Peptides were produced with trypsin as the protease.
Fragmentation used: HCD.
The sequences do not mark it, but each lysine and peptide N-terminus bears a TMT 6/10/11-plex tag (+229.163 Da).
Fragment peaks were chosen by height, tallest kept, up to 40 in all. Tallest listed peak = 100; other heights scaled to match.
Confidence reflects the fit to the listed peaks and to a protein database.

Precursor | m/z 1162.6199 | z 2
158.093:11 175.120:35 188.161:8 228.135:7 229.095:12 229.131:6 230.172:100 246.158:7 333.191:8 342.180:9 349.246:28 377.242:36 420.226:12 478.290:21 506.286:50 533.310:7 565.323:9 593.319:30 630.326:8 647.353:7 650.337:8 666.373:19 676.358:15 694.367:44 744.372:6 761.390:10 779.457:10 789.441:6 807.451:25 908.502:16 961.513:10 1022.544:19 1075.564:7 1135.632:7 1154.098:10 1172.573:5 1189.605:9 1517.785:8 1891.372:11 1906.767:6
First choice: FESTITNLNNSINNLSSAR
How sure: confident
PTMs: only the fixed ones | Molecular formula: C95[13C]4H163N28[15N]O35 | Monoisotopic mass: 2323.1971 Da | Intensity explained: 95% | Backbone bonds with an ion: 17 of 18 | Precursor neutral mass: 2323.225 Da | Residues the ladder does not order: S11-I12
Peak annotations: y1 +R 175.120 | y2 +A 246.158 | y3 +S 333.191 | y4 +S 420.226 | y5 +L 533.310 | y6 +N 647.353 | y7 +N 761.390 | y9 +SI 961.513 | y10 +N 1075.564 | y11 +N 1189.605 | y14 +TNL 1517.785 | b1 +F 377.242 | b2 +E 506.286 | b3 +S 593.319 | b4 +T 694.367 | b5 +I 807.451 | b6 +T 908.502 | b7 +N 1022.544 | b8 +L 1135.632 | y1-NH3 158.093 | y2-NH3 229.131 | y6-NH3 630.326 | y7-NH3 744.372 | y11-NH3 1172.573 | b4-H2O 676.358 | b5-H2O 789.441 | a1 349.246 | a2 478.290 | a3 565.323 | a4 666.373 | a5 779.457 | p-NH3(2+) 1154.098 | int NL 228.135 | int NN 229.095 | int NLN 342.180 | whole tag 230.172